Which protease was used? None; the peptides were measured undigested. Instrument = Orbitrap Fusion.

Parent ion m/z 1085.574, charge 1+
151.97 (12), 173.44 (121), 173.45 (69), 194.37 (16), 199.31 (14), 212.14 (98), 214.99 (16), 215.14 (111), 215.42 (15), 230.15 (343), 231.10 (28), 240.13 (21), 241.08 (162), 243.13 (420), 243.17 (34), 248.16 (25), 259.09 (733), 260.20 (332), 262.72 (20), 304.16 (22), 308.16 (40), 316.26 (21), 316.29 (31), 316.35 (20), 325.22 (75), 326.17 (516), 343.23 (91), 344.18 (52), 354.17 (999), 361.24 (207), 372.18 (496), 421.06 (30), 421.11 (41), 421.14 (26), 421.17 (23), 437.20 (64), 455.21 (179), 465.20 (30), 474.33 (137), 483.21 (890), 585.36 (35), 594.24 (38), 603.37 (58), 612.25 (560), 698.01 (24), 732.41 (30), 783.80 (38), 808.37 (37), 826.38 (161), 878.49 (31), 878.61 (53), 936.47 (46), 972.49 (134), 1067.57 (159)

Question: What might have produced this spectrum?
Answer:
* (-17.03)-QEIEELTKI 99%

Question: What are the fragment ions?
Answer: 212.14 internal TK-H2O, 215.14 internal LT, 230.15 internal TK, 231.10 internal EE-CO, 241.08 b2+, 243.13 internal EI, 259.09 internal EE, 260.20 y2+, 326.17 a3+, 343.23 y3-H2O+, 344.18 internal ELT, 354.17 b3+, 361.24 y3+, 372.18 internal EIE, 455.21 a4+, 465.20 b4-H2O+, 474.33 y4+, 483.21 b4+, 585.36 y5-H2O+, 594.24 b5-H2O+, 603.37 y5+, 612.25 b5+, 732.41 y6+, 808.37 b7-H2O+, 826.38 b7+, 936.47 b8-H2O+, 1067.57 precursor-H2O+